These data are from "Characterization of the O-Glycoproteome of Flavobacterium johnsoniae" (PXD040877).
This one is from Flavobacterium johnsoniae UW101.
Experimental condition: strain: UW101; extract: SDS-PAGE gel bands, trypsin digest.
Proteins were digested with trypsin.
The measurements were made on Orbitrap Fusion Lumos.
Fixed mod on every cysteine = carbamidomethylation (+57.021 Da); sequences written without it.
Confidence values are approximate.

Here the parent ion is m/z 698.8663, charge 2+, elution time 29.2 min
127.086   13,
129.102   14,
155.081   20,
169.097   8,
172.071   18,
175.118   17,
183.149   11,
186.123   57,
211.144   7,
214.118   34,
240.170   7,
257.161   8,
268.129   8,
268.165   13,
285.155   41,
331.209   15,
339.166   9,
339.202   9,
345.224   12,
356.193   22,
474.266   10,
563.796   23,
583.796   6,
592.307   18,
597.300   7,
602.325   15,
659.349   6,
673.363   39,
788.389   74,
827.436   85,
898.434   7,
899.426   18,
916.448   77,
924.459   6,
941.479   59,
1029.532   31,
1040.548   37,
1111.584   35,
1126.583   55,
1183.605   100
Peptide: NVGPLQDAQEAVR
Reliability: 90%
Formula: C58H97N19O21
Precursor error: +5.3 ppm
Intensity explained: 64%
Backbone bonds with an ion: 10 of 12
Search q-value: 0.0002
Protein match: Esterase/lipase-like protein (Fjoh_4266, A5FBZ4)
Organism: Flavobacterium johnsoniae
Order taken from the database: N1-V2, A11-V12
Assigned peaks: 1183.605: y11+, 916.448: y8+, 788.389: y7+, 186.123: a2+, 1126.583: y10+, 673.363: y6+, 214.118: b2+, 1029.532: y9+, 563.796: y10++, 155.081: int. GP, 899.426: y8-NH3+, 592.307: y11++, 175.118: y1+, 602.325: y5+, 268.165: int. GPL, 127.086: int. GP-CO, 345.224: y3+, 183.149: int. PL-CO, 474.266: y4+, 339.202: int. PLQ, 257.161: y2-NH3+, 211.144: int. PL, 898.434: y8-H2O+, 583.796: y11-NH3++